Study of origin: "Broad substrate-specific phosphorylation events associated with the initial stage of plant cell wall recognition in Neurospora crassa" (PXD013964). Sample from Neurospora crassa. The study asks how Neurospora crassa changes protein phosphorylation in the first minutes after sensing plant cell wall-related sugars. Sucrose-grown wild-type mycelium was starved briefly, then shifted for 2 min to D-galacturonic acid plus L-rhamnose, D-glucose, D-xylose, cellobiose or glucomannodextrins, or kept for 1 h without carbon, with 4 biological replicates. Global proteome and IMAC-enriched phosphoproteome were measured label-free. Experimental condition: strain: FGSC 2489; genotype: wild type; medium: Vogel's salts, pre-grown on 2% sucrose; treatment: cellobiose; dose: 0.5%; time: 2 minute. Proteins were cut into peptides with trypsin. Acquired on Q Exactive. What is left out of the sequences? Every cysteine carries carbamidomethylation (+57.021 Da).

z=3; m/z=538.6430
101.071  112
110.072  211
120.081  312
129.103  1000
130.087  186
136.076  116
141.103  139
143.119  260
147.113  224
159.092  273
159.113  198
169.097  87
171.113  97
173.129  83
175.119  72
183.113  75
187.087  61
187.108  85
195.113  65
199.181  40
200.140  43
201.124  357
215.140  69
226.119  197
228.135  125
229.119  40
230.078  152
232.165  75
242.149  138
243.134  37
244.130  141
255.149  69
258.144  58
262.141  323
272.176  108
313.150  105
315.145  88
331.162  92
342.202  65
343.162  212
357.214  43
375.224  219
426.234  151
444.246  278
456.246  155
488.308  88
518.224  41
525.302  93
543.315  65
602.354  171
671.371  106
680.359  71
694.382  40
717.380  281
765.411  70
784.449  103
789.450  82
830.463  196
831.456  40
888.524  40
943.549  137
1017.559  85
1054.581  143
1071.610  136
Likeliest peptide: VSDKIQLIDNLLDK
Reliability: secure
Mods: none | Chemical formula: C71H124N18O24 | Monoisotopic mass: 1612.9036 Da | Precursor mass error: +2.2 ppm | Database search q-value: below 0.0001 | Protein: Phosphoglycerate kinase (pgk-1, P38667) | Precursor neutral mass: 1612.907 Da | Stretches of unproven order: V1-S2, D3-I5
Fragment ions: {"101.07": "Q immonium", "129.10": "y1-H2O", "130.09": "y1-NH3", "147.11": "y1", "159.11": "a2", "169.10": "b2-H2O", "187.11": "b2", "244.13": "y2-H2O", "262.14": "y2", "313.15": "int SDK-H2O", "331.16": "int SDK", "342.20": "int LID", "343.16": "int IDN", "357.21": "y3-H2O", "375.22": "y3", "444.25": "int SDKI", "456.25": "int LIDN", "488.31": "y4", "525.30": "b5-H2O", "543.32": "b5", "602.35": "y5", "671.37": "b6", "717.38": "y6", "784.45": "b7", "830.46": "y7", "943.55": "y8", "1054.58": "y9-NH3", "1071.61": "y9"}